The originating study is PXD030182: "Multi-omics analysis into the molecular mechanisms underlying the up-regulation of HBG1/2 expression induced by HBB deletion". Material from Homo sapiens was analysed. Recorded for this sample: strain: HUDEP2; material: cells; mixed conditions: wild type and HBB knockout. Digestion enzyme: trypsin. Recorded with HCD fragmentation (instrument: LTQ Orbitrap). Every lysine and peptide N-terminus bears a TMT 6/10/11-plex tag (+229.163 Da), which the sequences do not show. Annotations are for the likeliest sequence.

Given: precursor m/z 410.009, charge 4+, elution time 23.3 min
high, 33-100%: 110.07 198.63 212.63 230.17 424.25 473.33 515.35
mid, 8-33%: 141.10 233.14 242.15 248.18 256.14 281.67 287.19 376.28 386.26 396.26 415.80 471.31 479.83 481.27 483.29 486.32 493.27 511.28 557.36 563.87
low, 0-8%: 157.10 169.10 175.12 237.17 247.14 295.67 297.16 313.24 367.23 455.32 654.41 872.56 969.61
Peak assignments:
m/z 376.28: y1
m/z 473.33: y2
m/z 237.17: y2++
m/z 415.80: y3++
m/z 479.83: y4++
m/z 515.35: y5++
m/z 563.87: y6++
m/z 287.19: b1
m/z 424.25: b2
m/z 212.63: b2++
m/z 511.28: b3
m/z 256.14: b3++
m/z 455.32: y2-H2O
m/z 471.31: y4-NH3++
m/z 493.27: b3-H2O
m/z 247.14: b3-H2O++
m/z 295.67: b4-H2O++
m/z 396.26: a2
m/z 483.29: a3
m/z 141.10: int(PA-CO)
m/z 169.10: int(PA)
m/z 297.16: int(PAQ)
m/z 486.32: int(QK)
m/z 557.36: int(AQK)
m/z 654.41: int(PAQK)
m/z 110.07: Imm-H
m/z 230.17: tag ion
Match: GHSPAQKPK
Estimated probability: 99%
Close rivals: none
Chemical formula: C65[13C]12H128N17[15N]3O18; Calculated mass: 1636.0029 Da; Cleavages seen: 8 of 8; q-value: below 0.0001; Precursor neutral mass: 1636.007 Da; Residues whose order the peaks leave open: none